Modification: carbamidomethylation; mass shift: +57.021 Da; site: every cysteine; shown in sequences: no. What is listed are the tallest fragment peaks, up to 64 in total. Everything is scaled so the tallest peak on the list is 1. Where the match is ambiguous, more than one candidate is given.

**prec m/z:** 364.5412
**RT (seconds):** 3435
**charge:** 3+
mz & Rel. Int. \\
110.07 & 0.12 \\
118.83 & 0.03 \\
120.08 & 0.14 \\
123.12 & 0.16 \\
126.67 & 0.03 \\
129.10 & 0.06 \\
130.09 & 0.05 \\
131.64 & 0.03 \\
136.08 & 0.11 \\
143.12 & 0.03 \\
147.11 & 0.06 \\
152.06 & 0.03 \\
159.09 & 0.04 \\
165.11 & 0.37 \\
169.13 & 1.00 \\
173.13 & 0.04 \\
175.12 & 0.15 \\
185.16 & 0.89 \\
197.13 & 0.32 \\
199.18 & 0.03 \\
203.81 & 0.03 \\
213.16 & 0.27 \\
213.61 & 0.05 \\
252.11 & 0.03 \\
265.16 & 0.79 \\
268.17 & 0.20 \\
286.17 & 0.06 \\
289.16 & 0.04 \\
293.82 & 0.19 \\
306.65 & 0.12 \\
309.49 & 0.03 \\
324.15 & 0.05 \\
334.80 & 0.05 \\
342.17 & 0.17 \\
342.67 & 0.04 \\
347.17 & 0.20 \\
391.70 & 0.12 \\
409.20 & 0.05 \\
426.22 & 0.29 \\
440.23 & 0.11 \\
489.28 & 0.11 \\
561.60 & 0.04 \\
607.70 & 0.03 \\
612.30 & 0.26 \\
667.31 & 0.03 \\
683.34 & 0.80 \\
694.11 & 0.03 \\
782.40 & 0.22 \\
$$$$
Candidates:
- VLPVAWHNR, confident
Mods: none | Formula: C51H78N16O11 | Calculated monoisotopic mass: 1090.6036 Da | Precursor mass error: -1.7 ppm | Backbone bonds with an ion: 7 of 8 | Observed mass: 1090.602 Da
Peak identities: 110.07 = imm(H) | 159.09 = imm(W) | 169.13 = internal-PV-CO | 175.12 = y1 | 185.16 = a2 | 197.13 = internal-PV | 213.16 = b2 | 213.61 = y3++ | 252.11 = internal-HN | 268.17 = internal-PVA | 289.16 = y2 | 293.82 = y7+++ | 306.65 = y4++ | 324.15 = internal-WH | 342.17 = y5++ | 391.70 = y6++ | 409.20 = y3-NH3 | 426.22 = y3 | 440.23 = y7++ | 612.30 = y4 | 683.34 = y5 | 782.40 = y6

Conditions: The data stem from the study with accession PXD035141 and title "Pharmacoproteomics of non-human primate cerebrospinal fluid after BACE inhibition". The sample comes from Macaca mulatta. Experimental condition: material: cerebrospinal fluid. The protease here was trypsin. Run on Q Exactive, fragmented with HCD.